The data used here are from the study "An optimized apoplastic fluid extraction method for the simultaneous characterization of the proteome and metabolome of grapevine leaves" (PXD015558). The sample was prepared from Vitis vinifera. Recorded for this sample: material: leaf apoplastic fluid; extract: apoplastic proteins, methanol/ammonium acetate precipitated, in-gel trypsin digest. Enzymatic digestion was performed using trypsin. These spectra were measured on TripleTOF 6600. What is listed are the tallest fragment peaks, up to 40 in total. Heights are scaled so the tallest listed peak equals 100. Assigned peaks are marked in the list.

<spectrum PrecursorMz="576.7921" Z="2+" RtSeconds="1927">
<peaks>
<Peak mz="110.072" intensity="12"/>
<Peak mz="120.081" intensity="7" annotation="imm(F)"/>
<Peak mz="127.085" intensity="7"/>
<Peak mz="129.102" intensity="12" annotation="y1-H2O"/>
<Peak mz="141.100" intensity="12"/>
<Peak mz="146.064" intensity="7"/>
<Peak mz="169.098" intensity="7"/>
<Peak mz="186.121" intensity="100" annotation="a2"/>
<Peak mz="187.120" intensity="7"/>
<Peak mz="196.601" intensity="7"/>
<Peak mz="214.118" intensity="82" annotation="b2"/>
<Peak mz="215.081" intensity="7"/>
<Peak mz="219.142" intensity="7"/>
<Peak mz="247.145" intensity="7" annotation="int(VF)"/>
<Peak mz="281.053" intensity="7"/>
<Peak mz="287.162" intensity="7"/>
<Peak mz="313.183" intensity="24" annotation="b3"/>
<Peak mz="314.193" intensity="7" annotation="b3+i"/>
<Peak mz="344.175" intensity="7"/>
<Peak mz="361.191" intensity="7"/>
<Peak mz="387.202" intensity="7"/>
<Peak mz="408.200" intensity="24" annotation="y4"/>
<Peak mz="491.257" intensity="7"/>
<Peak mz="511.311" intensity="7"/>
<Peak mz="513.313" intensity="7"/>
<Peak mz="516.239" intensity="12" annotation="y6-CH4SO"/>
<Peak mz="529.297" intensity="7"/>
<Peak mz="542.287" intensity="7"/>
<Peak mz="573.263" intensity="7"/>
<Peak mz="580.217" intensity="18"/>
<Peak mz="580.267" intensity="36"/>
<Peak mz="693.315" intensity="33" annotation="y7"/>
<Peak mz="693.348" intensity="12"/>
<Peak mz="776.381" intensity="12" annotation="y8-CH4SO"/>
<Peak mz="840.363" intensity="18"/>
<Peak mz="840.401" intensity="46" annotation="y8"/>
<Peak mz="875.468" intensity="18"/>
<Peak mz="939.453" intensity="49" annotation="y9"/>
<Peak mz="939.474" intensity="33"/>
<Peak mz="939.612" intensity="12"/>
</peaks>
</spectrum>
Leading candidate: NVVFLGDGM[Oxidation]GK [99%]
Modifications: oxidation on M9
Formula: C50H81N13O16S
Theoretical neutral mass: 1151.5645 Da
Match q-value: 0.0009
Residues the ladder does not order: N1-V2, L5-D7, G8-K11